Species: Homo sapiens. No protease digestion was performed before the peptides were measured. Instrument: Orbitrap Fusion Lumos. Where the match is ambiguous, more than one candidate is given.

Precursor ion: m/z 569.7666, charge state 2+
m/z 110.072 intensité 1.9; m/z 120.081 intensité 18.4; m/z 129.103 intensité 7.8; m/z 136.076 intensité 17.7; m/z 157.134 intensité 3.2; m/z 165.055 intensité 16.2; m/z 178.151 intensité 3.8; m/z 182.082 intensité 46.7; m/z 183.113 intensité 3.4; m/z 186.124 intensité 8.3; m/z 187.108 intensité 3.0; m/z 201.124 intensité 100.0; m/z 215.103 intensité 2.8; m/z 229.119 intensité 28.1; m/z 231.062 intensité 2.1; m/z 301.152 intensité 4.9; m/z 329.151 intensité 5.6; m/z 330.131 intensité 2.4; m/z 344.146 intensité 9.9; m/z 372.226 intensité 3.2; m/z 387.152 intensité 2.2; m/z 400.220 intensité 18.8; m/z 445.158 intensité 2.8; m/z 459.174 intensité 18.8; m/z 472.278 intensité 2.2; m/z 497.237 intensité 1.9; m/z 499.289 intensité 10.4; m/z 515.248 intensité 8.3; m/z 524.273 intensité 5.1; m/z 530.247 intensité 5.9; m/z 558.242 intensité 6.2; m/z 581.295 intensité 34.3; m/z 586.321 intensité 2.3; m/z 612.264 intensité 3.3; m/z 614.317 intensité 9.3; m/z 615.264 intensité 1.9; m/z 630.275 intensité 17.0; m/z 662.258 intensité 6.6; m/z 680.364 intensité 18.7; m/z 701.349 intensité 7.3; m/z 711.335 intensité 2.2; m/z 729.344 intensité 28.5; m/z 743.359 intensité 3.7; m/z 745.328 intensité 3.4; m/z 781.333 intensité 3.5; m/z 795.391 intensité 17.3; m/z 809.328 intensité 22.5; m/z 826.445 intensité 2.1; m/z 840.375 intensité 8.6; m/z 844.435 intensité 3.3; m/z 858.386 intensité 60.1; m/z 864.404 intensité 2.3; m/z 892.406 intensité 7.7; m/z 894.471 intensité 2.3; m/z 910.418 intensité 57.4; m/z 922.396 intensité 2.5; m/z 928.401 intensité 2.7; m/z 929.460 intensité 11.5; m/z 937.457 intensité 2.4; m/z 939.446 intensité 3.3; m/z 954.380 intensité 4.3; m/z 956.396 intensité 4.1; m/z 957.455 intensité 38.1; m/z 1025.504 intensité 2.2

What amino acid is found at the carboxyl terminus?
That is tyrosine (Y).

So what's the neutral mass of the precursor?
Take the m/z, subtract 1.00728, multiply what remains by 2, and you get 1137.519 Da.

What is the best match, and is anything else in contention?
DLDDVGKDVY, 0.99

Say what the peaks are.
a2 = 201.124, b8 = 858.386, y8 = 910.418, y1 = 182.082, b9 = 957.455, y5 = 581.295, b2 = 229.119, b4 = 459.174, int(DVGK) = 400.220, y6 = 680.364, imm. Y = 136.076, y7 = 795.391, a9 = 929.460, b3 = 344.146, b8-H2O = 840.375, int(GK) = 186.124, y8-H2O = 892.406, b5 = 558.242, a5 = 530.247, y4 = 524.273, int(GKD) = 301.152, b7 = 743.359, b9-H2O = 939.446, int(DV-CO) = 187.108, int(DV) = 215.103, int(DDV) = 330.131, int(DDVG) = 387.152, int(DD) = 231.062, b6 = 615.264